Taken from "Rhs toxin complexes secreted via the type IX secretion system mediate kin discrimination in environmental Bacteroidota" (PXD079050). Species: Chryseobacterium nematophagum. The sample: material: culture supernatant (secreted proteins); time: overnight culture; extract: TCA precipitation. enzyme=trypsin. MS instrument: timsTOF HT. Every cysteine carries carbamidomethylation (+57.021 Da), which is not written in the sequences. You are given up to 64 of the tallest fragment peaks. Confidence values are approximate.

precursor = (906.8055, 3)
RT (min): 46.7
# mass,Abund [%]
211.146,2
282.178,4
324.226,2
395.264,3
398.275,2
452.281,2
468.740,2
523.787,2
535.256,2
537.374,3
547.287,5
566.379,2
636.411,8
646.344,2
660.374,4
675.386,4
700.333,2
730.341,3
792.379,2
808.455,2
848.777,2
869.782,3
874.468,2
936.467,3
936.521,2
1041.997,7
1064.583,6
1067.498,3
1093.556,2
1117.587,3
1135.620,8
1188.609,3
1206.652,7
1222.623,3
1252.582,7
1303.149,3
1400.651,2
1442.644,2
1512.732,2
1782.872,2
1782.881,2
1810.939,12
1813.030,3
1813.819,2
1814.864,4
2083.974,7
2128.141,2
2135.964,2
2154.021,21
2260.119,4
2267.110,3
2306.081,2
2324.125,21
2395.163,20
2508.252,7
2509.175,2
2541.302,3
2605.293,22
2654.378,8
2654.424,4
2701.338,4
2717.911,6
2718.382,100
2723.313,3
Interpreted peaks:
m/z 547.287: y5
m/z 675.386: y6
m/z 936.467: y8
m/z 468.740: y8^2
m/z 1067.498: y9
m/z 1252.582: y11
m/z 700.333: y12^2
m/z 1512.732: y13
m/z 792.379: y14^2
m/z 1782.872: y16
m/z 1041.997: y19^2
m/z 2154.021: y20
m/z 2267.110: y21
m/z 2324.125: y22
m/z 2395.163: y23
m/z 2508.252: y24
m/z 2605.293: y25
m/z 1303.149: y25^2
m/z 211.146: b2
m/z 324.226: b3
m/z 395.264: b4
m/z 452.281: b5
m/z 636.411: b7
m/z 808.455: b9
m/z 936.521: b10
m/z 1064.583: b11
m/z 1135.620: b12
m/z 1206.652: b13
m/z 2135.964: y20-H2O
m/z 2260.119: y22-CH4SO
m/z 2306.081: y22-H2O
m/z 2541.302: y25-CH4SO
m/z 1117.587: b12-H2O
m/z 2718.382: parent
Best hit: IPIAGIAGDQQAALFGQMCTKPGM(ox)VK
Reliability: near certain, 99%
Other possibilities: n/a
Modified residues: oxidation on M24; Calculated monoisotopic mass: 2717.3703 Da; Precursor error: +9.0 ppm; Source protein: Glycerol kinase (glpK, A0A3M7TBV5); Protein positions: 236-261; Taxon: Chryseobacterium nematophagum; Neutral mass: 2717.395 Da; Order not fixed by the main ion series: G8-D9, G16-Q17, C19-T20, P22-K26